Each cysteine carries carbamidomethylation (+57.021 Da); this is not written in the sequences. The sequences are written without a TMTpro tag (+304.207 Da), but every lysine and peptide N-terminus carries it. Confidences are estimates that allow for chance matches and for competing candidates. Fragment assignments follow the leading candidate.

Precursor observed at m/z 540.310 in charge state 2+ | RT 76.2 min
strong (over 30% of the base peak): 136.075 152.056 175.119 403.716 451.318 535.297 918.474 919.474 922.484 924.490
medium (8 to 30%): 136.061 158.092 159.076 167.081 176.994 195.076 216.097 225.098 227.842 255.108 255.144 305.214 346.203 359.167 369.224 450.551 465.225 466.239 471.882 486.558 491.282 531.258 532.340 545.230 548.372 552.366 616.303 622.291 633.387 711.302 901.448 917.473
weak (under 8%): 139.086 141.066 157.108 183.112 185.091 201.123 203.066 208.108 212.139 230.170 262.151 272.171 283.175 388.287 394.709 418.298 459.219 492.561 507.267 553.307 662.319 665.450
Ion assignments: 175.119 (y(1)); 262.151 (y(2)); 662.319 (y(6)); 418.298 (b(1)); 532.340 (b(2)); 633.387 (b(3)); 157.108 (y(1)-H2O); 158.092 (y(1)-NH3); 359.167 (y(3)-NH3); 305.214 (intact tag)
Possible peptides:
1. INTANSR - fairly confident
Mods: only the fixed ones
Monoisotopic mass: 1078.6056 Da
Taxon: Homo sapiens

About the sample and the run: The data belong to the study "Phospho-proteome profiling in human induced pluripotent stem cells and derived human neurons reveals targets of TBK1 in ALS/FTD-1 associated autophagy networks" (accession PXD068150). The sample material stems from Homo sapiens. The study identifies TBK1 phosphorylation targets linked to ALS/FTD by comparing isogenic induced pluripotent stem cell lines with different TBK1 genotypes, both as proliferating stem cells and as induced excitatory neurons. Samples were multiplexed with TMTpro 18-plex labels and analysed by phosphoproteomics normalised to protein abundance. Sample conditions: method: TMTpro 18-plex, Orbitrap HCD MS2. The digest was prepared with trypsin. Note that fragmentation was by HCD.